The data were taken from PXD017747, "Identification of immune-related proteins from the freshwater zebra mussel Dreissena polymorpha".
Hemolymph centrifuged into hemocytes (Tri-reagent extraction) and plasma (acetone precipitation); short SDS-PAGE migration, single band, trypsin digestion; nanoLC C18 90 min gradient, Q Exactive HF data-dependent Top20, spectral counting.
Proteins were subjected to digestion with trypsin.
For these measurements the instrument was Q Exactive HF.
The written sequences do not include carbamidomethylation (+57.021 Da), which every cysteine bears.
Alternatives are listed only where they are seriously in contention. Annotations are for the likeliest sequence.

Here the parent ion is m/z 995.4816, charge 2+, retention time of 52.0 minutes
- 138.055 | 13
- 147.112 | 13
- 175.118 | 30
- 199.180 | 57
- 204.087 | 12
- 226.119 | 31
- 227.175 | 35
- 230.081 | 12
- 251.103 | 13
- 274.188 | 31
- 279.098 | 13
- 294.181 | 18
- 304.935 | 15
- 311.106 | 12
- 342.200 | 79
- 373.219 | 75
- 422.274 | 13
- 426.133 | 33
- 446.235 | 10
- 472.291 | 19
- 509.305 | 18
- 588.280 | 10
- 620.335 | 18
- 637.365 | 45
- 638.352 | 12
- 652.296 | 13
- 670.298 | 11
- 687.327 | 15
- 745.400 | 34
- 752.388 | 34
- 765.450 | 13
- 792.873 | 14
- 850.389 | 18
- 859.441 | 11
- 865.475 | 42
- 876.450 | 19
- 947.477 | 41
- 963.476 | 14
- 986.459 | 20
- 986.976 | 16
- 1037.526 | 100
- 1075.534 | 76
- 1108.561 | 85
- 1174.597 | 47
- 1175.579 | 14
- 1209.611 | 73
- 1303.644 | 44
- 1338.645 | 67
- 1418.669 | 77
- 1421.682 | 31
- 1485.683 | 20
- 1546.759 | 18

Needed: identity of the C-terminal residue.
Lysine, written K.

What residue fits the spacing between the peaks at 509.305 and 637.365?
Observed difference: 128.060. Matching residue: glutamine (Q). Residue mass: 128.059.

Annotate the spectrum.
147.112  y1
199.180  a2
227.175  b2
251.103  internal DY-CO
279.098  internal DY
294.181  y2
311.106  internal YM(ox)
342.200  b3
422.274  y3
426.133  internal DYM(ox)
509.305  y4
620.335  y5-NH3
637.365  y5
652.296  b5
752.388  y6
865.475  y7
963.476  y8-NH3
986.459  prec-H2O^2
986.976  prec-NH3^2
1037.526  y9
1108.561  y10
1209.611  y11
1338.645  y12
1421.682  y13-CH4SO
1485.683  y13

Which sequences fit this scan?
1) LIDYM(ox)ETAGDIDQSKFK [almost certain]

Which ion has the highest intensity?
m/z: 1037.526 | Ion: y9 | Description: the last 9 residues (GDIDQSKFK), charge 1+